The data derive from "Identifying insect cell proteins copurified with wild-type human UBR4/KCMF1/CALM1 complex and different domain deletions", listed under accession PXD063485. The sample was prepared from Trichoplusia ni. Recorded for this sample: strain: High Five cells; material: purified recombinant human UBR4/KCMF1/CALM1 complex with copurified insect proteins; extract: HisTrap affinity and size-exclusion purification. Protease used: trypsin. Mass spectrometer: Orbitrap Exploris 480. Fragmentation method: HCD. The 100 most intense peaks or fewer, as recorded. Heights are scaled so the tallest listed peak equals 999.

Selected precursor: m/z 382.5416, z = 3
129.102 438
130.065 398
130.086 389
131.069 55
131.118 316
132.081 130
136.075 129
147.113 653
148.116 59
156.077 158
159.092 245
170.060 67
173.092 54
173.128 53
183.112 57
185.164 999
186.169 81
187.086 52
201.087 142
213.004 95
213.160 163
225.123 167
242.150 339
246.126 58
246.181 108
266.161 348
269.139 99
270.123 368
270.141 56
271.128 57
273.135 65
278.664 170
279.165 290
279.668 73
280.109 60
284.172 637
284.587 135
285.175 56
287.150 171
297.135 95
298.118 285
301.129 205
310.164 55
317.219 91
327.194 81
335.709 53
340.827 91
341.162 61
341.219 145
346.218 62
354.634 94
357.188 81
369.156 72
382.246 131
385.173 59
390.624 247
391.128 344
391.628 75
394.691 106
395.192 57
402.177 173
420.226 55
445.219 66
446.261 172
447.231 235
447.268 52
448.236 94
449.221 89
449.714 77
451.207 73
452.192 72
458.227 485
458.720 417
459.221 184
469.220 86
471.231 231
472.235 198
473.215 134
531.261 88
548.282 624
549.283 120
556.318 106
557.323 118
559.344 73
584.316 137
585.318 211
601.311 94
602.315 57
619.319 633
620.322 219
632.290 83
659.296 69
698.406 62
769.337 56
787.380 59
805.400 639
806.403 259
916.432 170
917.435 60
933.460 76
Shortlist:
1. VIQWATYHK 0.99
Modifications: none | Molecular formula: C55H80N14O13 | Calculated monoisotopic mass: 1144.6029 Da | Explained intensity: 58% | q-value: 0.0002 | Protein: S-phase kinase-associated protein 1 (LOC113508299, A0A7E5X1J7)
Ion assignments: 129.102 = y1-H2O | 130.086 = y1-NH3 | 136.075 = imm Y | 147.113 = y1 | 148.116 = y1 iso1 | 159.092 = imm W | 173.092 = int(AT) | 185.164 = a2 | 186.169 = a2 iso1 | 213.160 = b2 | 242.150 = int(IQ) | 266.161 = y2-H2O | 269.139 = y6(3+) | 273.135 = int(YH-CO) | 284.172 = y2 | 285.175 = y2 iso1 | 301.129 = int(YH) | 310.164 = y5(2+) | 341.219 = b3 | 394.691 = y6-NH3(2+) | 395.192 = y6-NH3(2+) iso1 | 402.177 = int(TYH) | 447.231 = y3 | 448.236 = y3 iso1 | 458.227 = y7-H2O(2+) | 458.720 = y7-NH3(2+) | 459.221 = y7-NH3(2+) iso1 | 473.215 = int(ATYH) | 531.261 = y4-NH3 | 548.282 = y4 | 549.283 = y4 iso1 | 601.311 = y5-H2O | 602.315 = y5-H2O iso1 | 619.319 = y5 | 620.322 = y5 iso1 | 805.400 = y6 | 806.403 = y6 iso1 | 916.432 = y7-NH3 | 917.435 = y7-NH3 iso1 | 933.460 = y7